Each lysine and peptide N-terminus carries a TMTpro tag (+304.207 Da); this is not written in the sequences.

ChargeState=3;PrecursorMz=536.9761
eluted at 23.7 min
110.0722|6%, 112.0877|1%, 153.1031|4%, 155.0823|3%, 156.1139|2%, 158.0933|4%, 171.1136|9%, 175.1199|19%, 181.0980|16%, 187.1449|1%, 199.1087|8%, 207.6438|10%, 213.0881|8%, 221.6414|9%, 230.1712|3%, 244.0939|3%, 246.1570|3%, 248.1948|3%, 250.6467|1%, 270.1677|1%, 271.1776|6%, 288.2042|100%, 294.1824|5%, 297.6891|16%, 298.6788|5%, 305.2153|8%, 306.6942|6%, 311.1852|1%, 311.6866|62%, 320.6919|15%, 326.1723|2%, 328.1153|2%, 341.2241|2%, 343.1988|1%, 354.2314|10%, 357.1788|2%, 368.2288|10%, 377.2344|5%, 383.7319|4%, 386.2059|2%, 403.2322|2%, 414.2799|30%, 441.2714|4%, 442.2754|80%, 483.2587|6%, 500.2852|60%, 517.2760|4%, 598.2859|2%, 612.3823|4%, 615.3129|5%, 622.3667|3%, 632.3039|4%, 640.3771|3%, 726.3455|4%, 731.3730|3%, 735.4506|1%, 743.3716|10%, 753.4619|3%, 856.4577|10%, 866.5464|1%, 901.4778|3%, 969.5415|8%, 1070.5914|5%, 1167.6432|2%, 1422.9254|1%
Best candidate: HPTLLQDPDLR (0.99)
Mods: only the fixed ones; Molecular formula: C65[13C]7H118N18[15N]2O21; Calculated mass: 1607.8956 Da; Precursor error: +6.8 ppm; Backbone bonds with an ion: 10 of 10; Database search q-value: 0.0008; Species: Mus musculus; Precursor neutral mass: 1607.906 Da; Residues whose order the peaks leave open: none
Fragment ions: 288.20 is y2; 442.28 is b1; 311.69 is b3-H2O^2+; 500.29 is y4; 414.28 is a1; 175.12 is y1; 181.10 is internal-PT-H2O; 320.69 is b3^2+; 856.46 is y7; 743.37 is y6; 368.23 is b4-H2O^2+; 171.11 is internal-PT-CO; 221.64 is b1^2+; 199.11 is internal-PT; 969.54 is y8; 305.22 is cleaved tag; 213.09 is internal-DP; 110.07 is imm(H); 483.26 is y4-NH3; 271.18 is y2-NH3; 377.23 is b4^2+; 615.31 is y5; 1070.59 is y9; 726.35 is y6-NH3; 158.09 is y1-NH3; 612.38 is a3; 622.37 is b3-H2O; 640.38 is b3; 244.09 is internal-QD; 753.46 is b4; 328.12 is internal-DPD; 326.17 is internal-PDL; 1167.64 is y10; 403.23 is y3; 598.29 is y5-NH3; 357.18 is internal-LQD; 386.21 is y3-NH3; 866.55 is b5; 250.65 is y4^2+; 112.09 is imm(R-NH3); 270.17 is b2^2+; 735.45 is b4-H2O

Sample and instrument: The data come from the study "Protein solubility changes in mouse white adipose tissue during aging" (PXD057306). Species of origin: Mus musculus. Tissue fractions run on short SDS gels, in-gel trypsin digestion, 18-plex TMT labeling, pooling, basic pH reverse phase fractionation; nano C18 90 min gradient, Q Exactive HF data-dependent HCD MS/MS. Experimental condition: run type: fraction series; material: white adipose tissue; fraction: basic pH reverse phase fraction 26. Digested with trypsin. The peptide ions were fragmented by HCD; the mass spectrometer was Q Exactive HF.